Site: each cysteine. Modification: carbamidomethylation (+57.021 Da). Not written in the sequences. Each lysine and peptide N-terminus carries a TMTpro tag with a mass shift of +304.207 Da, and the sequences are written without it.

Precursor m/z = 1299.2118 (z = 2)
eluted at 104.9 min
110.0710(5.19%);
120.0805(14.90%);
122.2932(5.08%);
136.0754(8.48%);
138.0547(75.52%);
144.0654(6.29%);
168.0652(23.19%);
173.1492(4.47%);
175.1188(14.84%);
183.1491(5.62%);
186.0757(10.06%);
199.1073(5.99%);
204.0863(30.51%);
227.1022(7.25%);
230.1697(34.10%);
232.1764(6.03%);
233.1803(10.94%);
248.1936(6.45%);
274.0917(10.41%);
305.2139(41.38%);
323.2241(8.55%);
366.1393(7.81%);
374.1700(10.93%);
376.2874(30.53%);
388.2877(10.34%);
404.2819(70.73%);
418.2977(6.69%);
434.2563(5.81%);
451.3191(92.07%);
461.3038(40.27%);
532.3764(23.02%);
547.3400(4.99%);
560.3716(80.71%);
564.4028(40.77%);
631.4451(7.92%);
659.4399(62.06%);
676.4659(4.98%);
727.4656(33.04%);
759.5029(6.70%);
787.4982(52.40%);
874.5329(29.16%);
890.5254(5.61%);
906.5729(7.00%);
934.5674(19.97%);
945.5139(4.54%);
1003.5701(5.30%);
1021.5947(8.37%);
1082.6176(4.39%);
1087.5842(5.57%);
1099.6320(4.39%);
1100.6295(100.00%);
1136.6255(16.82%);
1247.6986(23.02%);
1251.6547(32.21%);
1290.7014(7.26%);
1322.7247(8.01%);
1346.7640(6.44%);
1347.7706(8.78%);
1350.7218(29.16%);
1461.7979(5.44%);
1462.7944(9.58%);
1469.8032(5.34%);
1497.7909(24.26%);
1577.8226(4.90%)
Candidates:
* VGVVQFSN[+0.9840]DVFPEFYLK: secure
Modified residues: deamidation on N8 | Precursor mass error: +0.6 ppm | Explained intensity: 75% | Cleavages seen: 16 of 16 | Protein match: Collagen alpha-3(VI) chain (COL6A3, P12111) | Protein positions: 1475-1491 | Observed mass: 2596.409 Da
Peak labels: 120.0805 [immonium F] | 136.0754 [immonium Y] | 199.1073 [int. PE-CO] | 227.1022 [int. PE] | 305.2139 [cleaved tag] | 374.1700 [int. FPE] | 376.2874 [a1] | 404.2819 [b1] | 451.3191 [y1] | 461.3038 [b2] | 532.3764 [a3] | 560.3716 [b3] | 564.4028 [y2] | 631.4451 [a4] | 659.4399 [b4] | 727.4656 [y3] | 759.5029 [a5] | 787.4982 [b5] | 874.5329 [y4] | 906.5729 [a6] | 934.5674 [b6] | 1003.5701 [y5] | 1021.5947 [b7] | 1082.6176 [y6-H2O] | 1100.6295 [y6] | 1136.6255 [b8] | 1247.6986 [y7] | 1251.6547 [b9] | 1290.7014 [parent-NH3++] | 1322.7247 [a10] | 1346.7640 [y8] | 1347.7706 [y8 M+1] | 1350.7218 [b10] | 1461.7979 [y9] | 1462.7944 [y9 M+1] | 1497.7909 [b11] | 1577.8226 [b12-NH3]

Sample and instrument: Sample species: Homo sapiens. enzyme=trypsin. MS2 spectra: HCD, acquired on Orbitrap Exploris 480.